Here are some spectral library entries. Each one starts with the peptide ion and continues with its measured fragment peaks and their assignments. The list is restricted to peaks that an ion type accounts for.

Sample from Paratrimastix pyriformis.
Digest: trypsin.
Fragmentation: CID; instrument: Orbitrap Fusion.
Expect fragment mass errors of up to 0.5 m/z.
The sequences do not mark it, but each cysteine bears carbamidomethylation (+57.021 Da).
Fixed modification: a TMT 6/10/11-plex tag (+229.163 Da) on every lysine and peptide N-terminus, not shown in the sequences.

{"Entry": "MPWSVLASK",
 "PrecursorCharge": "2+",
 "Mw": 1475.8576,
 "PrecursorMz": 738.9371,
 "data": [[333.3, 14.9, "a1"], [361.2, 35.7, "b1"], [376.4, 7.3, "y1"], [458.3, 2.3, "b2"], [463.3, 18.1, "y2"], [534.3, 21.3, "y3"], [558.9, 4.4, "y8++"], [644.2, 6.8, "b3"], [647.4, 22.7, "y4"], [730.0, 12.2, "precursor-H2O++"], [731.3, 4.9, "b4"], [746.5, 5.9, "y5"], [802.5, 2.2, "a5"], [812.5, 3.6, "b5-H2O"], [830.4, 10.6, "b5"], [833.5, 13.8, "y6"], [943.5, 11.5, "b6"], [1014.7, 12.8, "b7"], [1019.6, 3.8, "y7"], [1101.6, 3.1, "b8"], [1116.7, 100.0, "y8"], [1117.6, 10.7, "y8 13C"]]}
Probability: 0.99

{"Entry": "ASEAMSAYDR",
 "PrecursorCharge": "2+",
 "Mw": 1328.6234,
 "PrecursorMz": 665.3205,
 "data": [[273.2, 13.9, "a1"], [301.2, 13.1, "b1"], [360.3, 3.6, "a2"], [388.2, 5.4, "b2"], [436.3, 7.6, "y3-NH3"], [489.3, 8.7, "a3"], [517.3, 34.6, "b3"], [524.3, 4.8, "y4"], [588.3, 22.9, "b4"], [611.2, 10.9, "y5"], [656.3, 61.2, "precursor-H2O++"], [719.4, 22.4, "b5"], [742.3, 9.4, "y6"], [788.3, 6.1, "b6-H2O"], [806.4, 20.2, "b6"], [813.4, 37.1, "y7"], [849.3, 3.6, "a7"], [859.4, 11.0, "b7-H2O"], [877.5, 34.9, "b7"], [942.5, 6.6, "y8"], [1029.7, 36.4, "y9"], [1040.6, 18.7, "b8"], [1137.6, 3.4, "b9-H2O"], [1155.6, 100.0, "b9"]]}
Probability: 0.99

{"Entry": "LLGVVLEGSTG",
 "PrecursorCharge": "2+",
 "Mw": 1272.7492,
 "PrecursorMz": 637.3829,
 "data": [[321.2, 3.9, "y4"], [450.2, 10.8, "y5"], [612.4, 8.8, "b4"], [628.4, 100.0, "precursor-H2O++"], [662.4, 4.6, "y7"], [711.6, 18.0, "b5"], [824.7, 22.6, "b6"], [953.7, 17.8, "b7"], [1010.7, 7.1, "b8"], [1097.8, 11.6, "b9"]]}
Probability: 0.99

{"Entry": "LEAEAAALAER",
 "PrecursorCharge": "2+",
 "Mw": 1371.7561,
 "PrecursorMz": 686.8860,
 "data": [[315.3, 22.4, "a1"], [343.3, 44.4, "b1"], [358.2, 8.6, "y3-NH3"], [472.3, 74.9, "b2"], [542.5, 6.1, "y5-NH3"], [543.3, 22.0, "b3"], [559.3, 10.8, "y5"], [630.4, 23.3, "y6"], [644.3, 9.7, "a4"], [672.4, 64.4, "b4"], [677.9, 43.2, "precursor-H2O++"], [701.4, 63.5, "y7"], [743.4, 40.6, "b5"], [814.5, 63.1, "b6"], [830.4, 30.5, "y8"], [885.5, 85.1, "b7"], [901.6, 92.6, "y9"], [998.7, 58.7, "b8"], [1012.6, 13.0, "y10-H2O"], [1030.6, 100.0, "y10"], [1069.7, 28.9, "b9"], [1198.8, 46.9, "b10"]]}
Probability: 0.99

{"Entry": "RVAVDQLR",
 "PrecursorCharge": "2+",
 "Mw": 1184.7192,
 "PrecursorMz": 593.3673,
 "data": [[175.2, 4.1, "y1"], [386.0, 17.3, "b5++"], [416.3, 71.0, "y3"], [417.4, 2.5, "y3 13C"], [513.4, 2.6, "y4-H2O"], [531.3, 1.9, "y4"], [584.7, 100.0, "precursor-H2O++"], [655.4, 2.5, "b4"], [701.5, 4.8, "y6"], [753.4, 9.1, "b5-NH3"], [770.5, 88.1, "b5"], [800.5, 14.9, "y7"], [898.5, 2.8, "b6"], [983.7, 3.0, "a7"], [1011.7, 11.8, "b7"]]}
Probability: 0.99

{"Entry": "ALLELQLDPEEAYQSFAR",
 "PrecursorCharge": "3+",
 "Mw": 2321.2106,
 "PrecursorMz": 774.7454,
 "data": [[246.2, 3.7, "y2"], [385.5, 14.0, "b5++"], [393.3, 8.9, "y3"], [449.5, 13.0, "b6++"], [480.3, 21.0, "y4"], [481.4, 4.5, "y4 13C"], [506.1, 18.1, "b7++"], [527.5, 7.4, "b3"], [563.5, 8.5, "b8++"], [599.6, 100.0, "y10++"], [608.3, 12.0, "y5"], [609.4, 4.5, "y5 13C"], [612.1, 5.6, "b9++"], [656.8, 72.2, "y11++"], [713.6, 11.6, "y12++"], [741.3, 10.6, "b11++"], [754.4, 4.0, "y6-NH3"], [842.4, 10.2, "y7"], [843.6, 6.4, "y7 13C"], [858.3, 15.2, "b13++"], [897.6, 17.8, "b6"], [922.3, 4.6, "b14++"], [956.9, 5.2, "b15-H2O++"], [966.0, 25.3, "b15++"], [971.5, 5.9, "y8"], [1010.7, 14.5, "b7"], [1125.8, 44.8, "b8"], [1197.7, 26.4, "y10"], [1312.7, 10.2, "y11"], [1313.7, 10.0, "y11 13C"]]}
Probability: 0.99